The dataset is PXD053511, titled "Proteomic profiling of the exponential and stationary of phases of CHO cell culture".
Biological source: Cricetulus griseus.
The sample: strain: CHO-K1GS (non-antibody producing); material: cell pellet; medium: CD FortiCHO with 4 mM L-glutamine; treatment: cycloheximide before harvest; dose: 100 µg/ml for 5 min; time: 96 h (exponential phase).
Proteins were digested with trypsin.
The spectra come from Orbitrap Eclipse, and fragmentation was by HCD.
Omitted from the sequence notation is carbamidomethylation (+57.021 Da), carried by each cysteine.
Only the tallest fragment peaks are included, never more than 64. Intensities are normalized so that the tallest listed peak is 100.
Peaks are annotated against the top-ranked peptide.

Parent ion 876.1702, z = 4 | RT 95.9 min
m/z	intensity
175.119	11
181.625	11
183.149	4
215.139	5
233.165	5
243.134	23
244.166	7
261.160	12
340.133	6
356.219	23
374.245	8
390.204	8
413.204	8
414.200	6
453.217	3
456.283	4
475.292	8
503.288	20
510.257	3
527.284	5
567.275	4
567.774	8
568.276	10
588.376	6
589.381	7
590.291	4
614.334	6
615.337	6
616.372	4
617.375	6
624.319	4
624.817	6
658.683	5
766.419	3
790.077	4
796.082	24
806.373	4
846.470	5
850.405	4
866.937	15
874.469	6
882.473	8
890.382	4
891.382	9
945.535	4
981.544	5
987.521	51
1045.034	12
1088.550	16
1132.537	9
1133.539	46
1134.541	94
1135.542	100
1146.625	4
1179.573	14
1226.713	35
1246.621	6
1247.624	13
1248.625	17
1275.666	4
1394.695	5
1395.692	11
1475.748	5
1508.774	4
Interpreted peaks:
1248.625  b12
175.119  y1
624.817  b12^2
850.405  b8
Top candidate: [+42.0106]-SHVAVENALGLDQQFAGLDLNSSDNQTGGSTASR
Estimated probability: 0.60
Close rivals: something else (confidence 0.40)
Observed mass: 3500.652 Da
Further peaks fit a co-eluting peptide: LGNELPLAVASTADLIR (2+), giving b4 414.200, b5 527.284, y8 846.470, y9 945.535, y12 1226.713